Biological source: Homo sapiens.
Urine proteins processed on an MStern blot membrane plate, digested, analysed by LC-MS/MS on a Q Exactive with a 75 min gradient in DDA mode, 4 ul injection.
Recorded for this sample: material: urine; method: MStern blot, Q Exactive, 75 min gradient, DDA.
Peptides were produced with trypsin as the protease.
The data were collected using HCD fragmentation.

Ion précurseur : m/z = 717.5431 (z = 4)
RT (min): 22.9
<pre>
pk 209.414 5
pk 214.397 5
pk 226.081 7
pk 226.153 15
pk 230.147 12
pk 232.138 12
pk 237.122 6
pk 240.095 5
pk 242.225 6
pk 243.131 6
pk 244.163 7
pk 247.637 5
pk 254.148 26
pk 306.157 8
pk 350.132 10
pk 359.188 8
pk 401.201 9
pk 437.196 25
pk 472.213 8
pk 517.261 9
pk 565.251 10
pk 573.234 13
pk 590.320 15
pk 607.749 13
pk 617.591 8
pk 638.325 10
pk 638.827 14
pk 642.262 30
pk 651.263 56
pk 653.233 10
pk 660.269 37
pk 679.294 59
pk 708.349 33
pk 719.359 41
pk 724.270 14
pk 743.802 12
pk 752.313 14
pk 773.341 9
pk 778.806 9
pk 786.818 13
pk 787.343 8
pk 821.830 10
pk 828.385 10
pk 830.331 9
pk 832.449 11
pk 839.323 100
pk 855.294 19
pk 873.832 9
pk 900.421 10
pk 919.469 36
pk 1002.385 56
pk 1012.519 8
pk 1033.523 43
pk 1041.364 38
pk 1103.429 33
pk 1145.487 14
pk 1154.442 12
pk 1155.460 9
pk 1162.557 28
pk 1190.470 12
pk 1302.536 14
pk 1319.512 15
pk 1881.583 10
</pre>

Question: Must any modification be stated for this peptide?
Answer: Yes, report carbamidomethylation on C19.

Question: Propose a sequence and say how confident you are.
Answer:
#1 FQRQHMDSDSSPSSSSTYC[+57.0215]NQMMR | 0.99

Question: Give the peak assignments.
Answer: y(2) at 306.16 | y(3) at 437.20 | b(7) 2+ at 472.21 | y(4) at 565.25 | b(9) 2+ at 573.23 | b(10)-H2O 2+ at 607.75 | b(11)-H2O 2+ at 651.26 | b(11) 2+ at 660.27 | y(5) at 679.29 | b(13)-NH3 2+ at 743.80 | b(13) 2+ at 752.31 | b(14)-H2O 2+ at 786.82 | b(6) at 828.39 | b(15)-H2O 2+ at 830.33 | y(6) at 839.32 | y(7) at 1002.39 | y(8) at 1103.43 | b(9) at 1145.49 | y(20) 2+ at 1154.44 | y(9) at 1190.47 | b(11) at 1319.51

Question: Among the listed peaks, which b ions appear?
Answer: b6, b7, b9, b11 and b13.